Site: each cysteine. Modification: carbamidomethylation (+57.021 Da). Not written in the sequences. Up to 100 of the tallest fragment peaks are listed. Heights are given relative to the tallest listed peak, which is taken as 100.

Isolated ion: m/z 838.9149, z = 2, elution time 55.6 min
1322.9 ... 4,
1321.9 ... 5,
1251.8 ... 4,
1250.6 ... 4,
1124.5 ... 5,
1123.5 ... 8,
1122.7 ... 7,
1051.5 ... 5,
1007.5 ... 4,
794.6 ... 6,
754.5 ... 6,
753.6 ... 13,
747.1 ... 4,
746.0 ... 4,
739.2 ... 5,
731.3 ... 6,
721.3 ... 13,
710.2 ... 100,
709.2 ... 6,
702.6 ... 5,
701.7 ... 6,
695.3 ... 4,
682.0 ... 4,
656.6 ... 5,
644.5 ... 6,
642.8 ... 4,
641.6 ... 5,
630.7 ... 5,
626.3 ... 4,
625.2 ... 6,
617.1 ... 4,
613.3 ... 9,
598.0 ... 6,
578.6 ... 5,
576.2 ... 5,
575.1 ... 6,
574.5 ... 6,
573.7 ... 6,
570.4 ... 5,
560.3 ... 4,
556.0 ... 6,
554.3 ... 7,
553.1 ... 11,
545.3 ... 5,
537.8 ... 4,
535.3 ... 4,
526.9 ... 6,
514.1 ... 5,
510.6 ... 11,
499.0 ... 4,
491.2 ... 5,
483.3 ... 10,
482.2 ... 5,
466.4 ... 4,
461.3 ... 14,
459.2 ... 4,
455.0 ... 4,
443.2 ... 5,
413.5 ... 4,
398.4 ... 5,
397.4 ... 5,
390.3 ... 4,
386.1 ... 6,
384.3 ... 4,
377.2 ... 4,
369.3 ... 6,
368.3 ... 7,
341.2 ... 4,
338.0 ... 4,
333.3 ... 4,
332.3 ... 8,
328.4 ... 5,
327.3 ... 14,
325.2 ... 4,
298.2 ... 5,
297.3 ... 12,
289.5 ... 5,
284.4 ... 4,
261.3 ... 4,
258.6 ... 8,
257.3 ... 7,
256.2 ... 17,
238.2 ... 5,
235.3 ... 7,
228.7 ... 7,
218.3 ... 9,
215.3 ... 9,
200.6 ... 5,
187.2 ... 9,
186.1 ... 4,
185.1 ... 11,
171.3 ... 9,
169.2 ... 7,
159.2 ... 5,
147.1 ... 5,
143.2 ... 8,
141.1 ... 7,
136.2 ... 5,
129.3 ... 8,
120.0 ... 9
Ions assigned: y2 +AK (218.3), y3 +N (332.3), y4 +E (461.3), y5 +L (574.5), y10 (1122.7), y13++ +PAQ (710.2), y14++ +S (753.6), b2 +GL (171.3), y1-H2O (129.3), y10-H2O++ (553.1), a2 (143.2), a4 (327.3), a5 (398.4), immonium F (120.0)
Interpretation: GLSPAQADSQFLENAK via the M+1 peak 0.75; GLSPAQ[+0.9840]ADSQFLENAK 0.05; GLSPAQADSQ[+0.9840]FLENAK 0.05
Protein match: Band 4.1-like protein 2 (Epb41l2, O70318)
Taxon: Mus musculus

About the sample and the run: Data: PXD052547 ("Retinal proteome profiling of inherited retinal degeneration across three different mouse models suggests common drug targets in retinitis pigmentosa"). The sample was obtained from Mus musculus. Sample details: material: retina; genotype: RhoP23H/WT heterozygous; health: retinitis pigmentosa model (autosomal dominant). Cleavage enzyme: trypsin. Which instrument and fragmentation? Orbitrap Fusion Lumos and HCD. Low-resolution MS/MS; allow 0.5 m/z on fragment masses.